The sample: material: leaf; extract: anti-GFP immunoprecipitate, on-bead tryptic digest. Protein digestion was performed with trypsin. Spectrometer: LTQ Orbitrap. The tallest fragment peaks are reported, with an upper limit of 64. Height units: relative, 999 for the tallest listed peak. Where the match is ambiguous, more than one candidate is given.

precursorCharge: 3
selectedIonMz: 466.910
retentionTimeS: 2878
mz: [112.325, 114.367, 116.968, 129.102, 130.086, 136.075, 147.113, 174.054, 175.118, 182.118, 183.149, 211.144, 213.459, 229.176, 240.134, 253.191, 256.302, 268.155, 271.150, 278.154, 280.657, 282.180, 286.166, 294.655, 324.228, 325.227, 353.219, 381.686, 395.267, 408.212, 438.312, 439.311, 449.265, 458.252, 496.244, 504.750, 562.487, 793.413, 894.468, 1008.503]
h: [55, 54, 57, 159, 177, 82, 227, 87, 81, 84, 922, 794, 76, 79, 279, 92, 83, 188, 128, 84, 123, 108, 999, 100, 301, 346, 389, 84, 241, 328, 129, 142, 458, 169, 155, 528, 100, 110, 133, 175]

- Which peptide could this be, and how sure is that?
  NRHPTSSLDIMK (confidence 99%)

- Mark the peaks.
  y_1 +K = 147.113 | y_2 +M = 278.154 | y_7 = 793.413 | y_8 +T = 894.468 | b_2 +NR = 271.150 | b_3 +H = 408.212 | b_9 = 1008.503 | b_9++ = 504.750 | y_1-H2O = 129.102 | y_1-NH3 = 130.086 | b_5-H2O++ = 294.655 | b_7-H2O++ = 381.686

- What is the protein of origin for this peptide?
  Sucrose-phosphate synthase 4 (SPS4, F4JLK2), residues 697 to 708; it is shared, with other genes numbering 4.

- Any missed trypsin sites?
  1 missed, following R2.